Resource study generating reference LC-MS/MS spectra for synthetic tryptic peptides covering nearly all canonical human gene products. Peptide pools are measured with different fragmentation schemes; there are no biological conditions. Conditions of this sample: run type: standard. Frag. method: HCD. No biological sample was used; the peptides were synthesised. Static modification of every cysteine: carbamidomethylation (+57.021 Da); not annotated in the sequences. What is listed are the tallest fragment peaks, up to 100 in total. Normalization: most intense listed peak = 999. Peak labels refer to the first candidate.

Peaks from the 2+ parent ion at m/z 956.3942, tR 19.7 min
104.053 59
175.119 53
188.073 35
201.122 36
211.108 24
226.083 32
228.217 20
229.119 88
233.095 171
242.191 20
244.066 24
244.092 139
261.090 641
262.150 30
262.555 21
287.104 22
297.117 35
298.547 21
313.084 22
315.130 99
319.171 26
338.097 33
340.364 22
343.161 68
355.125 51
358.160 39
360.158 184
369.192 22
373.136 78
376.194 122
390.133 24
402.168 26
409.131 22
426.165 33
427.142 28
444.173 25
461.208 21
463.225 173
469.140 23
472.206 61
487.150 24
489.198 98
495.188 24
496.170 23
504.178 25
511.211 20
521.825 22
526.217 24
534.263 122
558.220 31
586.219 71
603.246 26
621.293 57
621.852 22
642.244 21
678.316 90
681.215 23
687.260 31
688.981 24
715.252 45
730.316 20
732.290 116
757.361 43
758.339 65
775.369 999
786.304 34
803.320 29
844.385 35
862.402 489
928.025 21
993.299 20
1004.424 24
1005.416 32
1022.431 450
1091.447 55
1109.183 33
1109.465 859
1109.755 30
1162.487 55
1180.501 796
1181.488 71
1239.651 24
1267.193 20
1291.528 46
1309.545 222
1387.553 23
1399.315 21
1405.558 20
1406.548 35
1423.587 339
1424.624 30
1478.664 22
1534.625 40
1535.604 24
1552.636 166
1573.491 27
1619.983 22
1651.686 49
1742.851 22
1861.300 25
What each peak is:
  175.12 y1+
  262.15 y2+
  319.17 y3+
  376.19 y4+
  463.23 y5+
  534.26 y6+
  621.29 y7+
  678.32 y8+
  775.37 y9+
  862.40 y10+
  1022.43 y11+
  1109.47 y12+
  1180.50 y13+
  1309.55 y14+
  1423.59 y15+
  1552.64 y16+
  1651.69 y17+
  261.09 b2+
  360.16 b3+
  489.20 b4+
  603.25 b5+
  732.29 b6+
  803.32 b7+
  757.36 y9-H2O+
  758.34 y9-NH3+
  844.39 y10-H2O+
  1004.42 y11-H2O+
  1091.45 y12-H2O+
  1162.49 y13-H2O+
  1291.53 y14-H2O+
  1406.55 y15-NH3+
  1534.63 y16-H2O+
  1535.60 y16-NH3+
  586.22 b5-NH3+
  715.25 b6-NH3+
  786.30 b7-NH3+
  233.10 a2+
  461.21 a4+
  201.12 int. EV-CO
  211.11 int. EV-H2O
  226.08 int. EN-H2O
  229.12 int. EV
  244.09 int. EN
  297.12 int. NEA-H2O
  315.13 int. NEA
  343.16 int. VEN
  355.13 int. ENE-H2O
  358.16 int. EVE
  373.14 int. ENE
  444.17 int. ENEA
  472.21 int. EVEN
  104.05 immonium M
Likeliest peptide: MEVENEASCSPGSASGGSR (confidence 99%)
PTMs: only the fixed ones | Theoretical neutral mass: 1910.7735 Da | Intensity explained: 86% | Precursor neutral mass: 1910.774 Da